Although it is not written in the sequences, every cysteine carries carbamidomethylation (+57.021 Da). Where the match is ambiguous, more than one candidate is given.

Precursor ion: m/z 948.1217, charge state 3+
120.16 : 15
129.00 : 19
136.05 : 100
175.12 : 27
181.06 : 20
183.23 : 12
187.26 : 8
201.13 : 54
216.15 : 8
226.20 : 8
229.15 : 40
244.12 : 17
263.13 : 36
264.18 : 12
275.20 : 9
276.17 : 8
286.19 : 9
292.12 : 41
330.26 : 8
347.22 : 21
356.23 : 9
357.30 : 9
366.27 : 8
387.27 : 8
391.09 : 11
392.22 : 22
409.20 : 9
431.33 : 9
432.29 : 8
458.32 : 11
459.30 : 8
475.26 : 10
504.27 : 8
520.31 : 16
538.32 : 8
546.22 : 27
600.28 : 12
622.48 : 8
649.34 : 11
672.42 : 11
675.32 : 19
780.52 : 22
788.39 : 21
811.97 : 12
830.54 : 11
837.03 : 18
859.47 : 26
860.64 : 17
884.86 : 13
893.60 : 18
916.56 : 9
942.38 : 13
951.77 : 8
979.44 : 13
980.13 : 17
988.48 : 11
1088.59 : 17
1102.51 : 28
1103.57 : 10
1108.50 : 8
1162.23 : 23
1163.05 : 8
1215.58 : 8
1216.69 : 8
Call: DLYQFW(+31.99)GDIITDKLNEALEAQGDR [good]
PTMs: dioxidation on W6; Molecular formula: C125H188N32O44; Calculated mass: 2841.3457 Da; Explained intensity: 60%; Bond coverage: 20 of 23; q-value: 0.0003; Residues the ladder does not order: D1-L2, T11-D12, G22-D23
Interpreted peaks: 175.12 y1 | 347.22 y3 | 475.26 y4 | 546.22 y5 | 675.32 y6 | 788.39 y7 | 859.47 y8 | 988.48 y9 | 1102.51 y10 | 1215.58 y11 | 672.42 y12²⁺ | 780.52 y14²⁺ | 837.03 y15²⁺ | 893.60 y16²⁺ | 979.44 y18²⁺ | 1088.59 y19²⁺ | 1162.23 y20²⁺ | 229.15 b2 | 392.22 b3 | 520.31 b4 | 942.38 b7 | 330.26 y3-NH3 | 649.34 b5-H2O | 201.13 a2 | 120.16 imm F | 136.05 imm Y | 860.64 y8 iso1 | 1103.57 y10 iso1

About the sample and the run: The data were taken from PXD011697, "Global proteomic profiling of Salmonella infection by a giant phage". Protease: trypsin. Which instrument? Orbitrap Fusion Lumos. Fragment masses are of low resolution, good to about 0.5 m/z.